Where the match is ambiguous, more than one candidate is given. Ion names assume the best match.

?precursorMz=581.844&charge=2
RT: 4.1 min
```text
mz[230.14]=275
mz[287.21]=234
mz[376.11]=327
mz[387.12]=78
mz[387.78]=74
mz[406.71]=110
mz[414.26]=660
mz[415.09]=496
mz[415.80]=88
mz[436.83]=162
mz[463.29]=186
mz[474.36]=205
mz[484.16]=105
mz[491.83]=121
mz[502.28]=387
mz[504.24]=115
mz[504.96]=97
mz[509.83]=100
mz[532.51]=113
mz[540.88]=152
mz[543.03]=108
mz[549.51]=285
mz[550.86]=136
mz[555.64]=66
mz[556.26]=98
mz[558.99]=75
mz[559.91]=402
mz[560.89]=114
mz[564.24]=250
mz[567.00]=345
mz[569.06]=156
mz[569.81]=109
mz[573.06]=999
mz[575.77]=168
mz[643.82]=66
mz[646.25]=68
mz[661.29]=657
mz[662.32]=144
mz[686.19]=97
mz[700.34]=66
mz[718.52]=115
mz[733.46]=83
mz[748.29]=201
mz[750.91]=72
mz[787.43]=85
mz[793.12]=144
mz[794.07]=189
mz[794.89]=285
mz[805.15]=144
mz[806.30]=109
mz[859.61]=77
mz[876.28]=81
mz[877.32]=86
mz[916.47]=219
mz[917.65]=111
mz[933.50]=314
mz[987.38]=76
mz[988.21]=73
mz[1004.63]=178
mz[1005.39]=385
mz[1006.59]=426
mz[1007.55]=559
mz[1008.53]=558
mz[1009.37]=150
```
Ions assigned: [(376.11, "y1"), (463.29, "y2"), (564.24, "y3"), (661.29, "y4"), (748.29, "y5"), (876.28, "y6"), (287.21, "b1"), (502.28, "b3"), (700.34, "b5"), (787.43, "b6"), (484.16, "b3-H2O"), (387.12, "a2"), (474.36, "a3"), (573.06, "parent-H2O(2+)"), (662.32, "y4 iso1")]
ID: [+229.1629]-GQSPTSK[+229.1629]
Assignment confidence: secure
PTMs: a TMT 6/10/11-plex tag on the N-terminus and a TMT 6/10/11-plex tag on K7 | Chemical formula: C44[13C]8H89N11[15N]2O16 | Share of listed intensity explained: 30% | Bonds covered: 6 of 6 | Measured neutral mass: 1161.673 Da | Order taken from the database: none

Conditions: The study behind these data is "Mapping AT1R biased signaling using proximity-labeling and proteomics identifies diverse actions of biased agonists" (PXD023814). Taxonomy: Homo sapiens. Sample conditions: material: cells (streptavidin-enriched proximity-labeled proteins); genotype: doxycycline-inducible AT1R-APEX overexpression; extract: biotin-streptavidin enrichment; method: TMT multiplexed labeling, Orbitrap. Protein cleavage by trypsin. Ions fragmented via CID. Fragment masses are of low resolution, good to about 0.5 m/z.